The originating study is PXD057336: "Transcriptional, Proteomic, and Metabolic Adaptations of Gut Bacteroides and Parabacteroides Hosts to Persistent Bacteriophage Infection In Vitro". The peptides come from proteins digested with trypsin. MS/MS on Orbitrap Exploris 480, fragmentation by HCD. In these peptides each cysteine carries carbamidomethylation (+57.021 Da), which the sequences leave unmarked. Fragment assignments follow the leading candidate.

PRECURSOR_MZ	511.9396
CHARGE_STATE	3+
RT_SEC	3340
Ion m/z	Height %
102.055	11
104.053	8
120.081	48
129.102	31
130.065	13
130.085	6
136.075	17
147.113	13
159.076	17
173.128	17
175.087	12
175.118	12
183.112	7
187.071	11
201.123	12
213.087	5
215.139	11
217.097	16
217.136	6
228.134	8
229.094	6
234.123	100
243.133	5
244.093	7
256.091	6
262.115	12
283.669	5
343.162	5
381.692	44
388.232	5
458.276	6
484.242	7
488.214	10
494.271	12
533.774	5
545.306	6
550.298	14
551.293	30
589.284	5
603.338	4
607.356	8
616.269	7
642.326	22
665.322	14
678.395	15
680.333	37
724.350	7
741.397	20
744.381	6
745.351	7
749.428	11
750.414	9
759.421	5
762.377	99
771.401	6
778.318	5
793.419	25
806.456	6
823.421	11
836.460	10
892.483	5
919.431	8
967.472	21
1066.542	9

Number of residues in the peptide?
13 residues long.

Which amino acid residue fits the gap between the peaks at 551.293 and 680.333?
The gap is 129.040, which matches glutamate (E), residue mass 129.043.

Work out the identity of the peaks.
680.333	y5+
551.293	y4+
793.419	y6+
642.326	b6+
741.397	b7+
136.075	imm. Y
175.118	y1+
102.055	imm. E
836.460	b8-H2O+
104.053	imm. M
388.232	y3+
892.483	y7+

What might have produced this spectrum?
VKGEPMVIEYNVR
Match probability: 0.99
Looks chimeric with: DASAALYGVR (2+), giving b2+ 187.071, y4+ 494.271, y5+ 607.356, y6+ 678.395, y7+ 749.428